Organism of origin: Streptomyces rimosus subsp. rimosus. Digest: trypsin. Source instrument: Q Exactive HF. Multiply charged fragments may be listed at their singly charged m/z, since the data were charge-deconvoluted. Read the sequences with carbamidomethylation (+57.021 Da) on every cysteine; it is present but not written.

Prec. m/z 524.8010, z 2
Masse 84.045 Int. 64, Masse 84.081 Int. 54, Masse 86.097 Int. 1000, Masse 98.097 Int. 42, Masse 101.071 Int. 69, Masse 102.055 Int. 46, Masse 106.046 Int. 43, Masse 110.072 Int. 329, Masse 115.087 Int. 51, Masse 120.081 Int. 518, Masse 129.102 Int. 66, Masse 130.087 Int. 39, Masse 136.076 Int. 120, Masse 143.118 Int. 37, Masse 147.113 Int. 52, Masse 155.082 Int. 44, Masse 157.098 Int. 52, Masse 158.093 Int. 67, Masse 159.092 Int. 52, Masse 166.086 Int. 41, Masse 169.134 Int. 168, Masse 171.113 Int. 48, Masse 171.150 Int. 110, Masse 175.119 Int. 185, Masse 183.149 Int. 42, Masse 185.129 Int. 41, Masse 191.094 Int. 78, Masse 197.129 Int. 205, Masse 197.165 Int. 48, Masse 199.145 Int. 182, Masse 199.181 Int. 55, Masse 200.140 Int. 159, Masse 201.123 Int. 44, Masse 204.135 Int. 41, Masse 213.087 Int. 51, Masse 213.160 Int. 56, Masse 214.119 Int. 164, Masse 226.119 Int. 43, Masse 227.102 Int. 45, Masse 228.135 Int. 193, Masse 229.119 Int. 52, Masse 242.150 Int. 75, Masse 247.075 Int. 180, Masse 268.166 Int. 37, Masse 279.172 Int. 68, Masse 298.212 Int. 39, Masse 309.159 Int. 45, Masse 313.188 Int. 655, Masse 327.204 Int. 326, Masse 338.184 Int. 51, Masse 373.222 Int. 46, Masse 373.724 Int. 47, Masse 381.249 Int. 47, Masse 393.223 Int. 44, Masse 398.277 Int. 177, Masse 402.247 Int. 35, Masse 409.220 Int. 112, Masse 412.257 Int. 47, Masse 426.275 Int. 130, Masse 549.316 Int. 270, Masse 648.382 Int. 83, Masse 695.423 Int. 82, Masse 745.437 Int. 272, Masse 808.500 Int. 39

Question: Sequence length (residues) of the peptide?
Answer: The peptide is 10 residues long.

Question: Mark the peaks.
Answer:
120.081,Imm-F
129.102,a2
157.098,b2
158.093,y1-NH3
175.119,y1
228.135,int. AGV
373.222,y7²⁺
402.247,y4
549.316,y5
648.382,y6
745.437,y7

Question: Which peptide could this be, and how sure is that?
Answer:
  VGFPVFAGVR [0.99]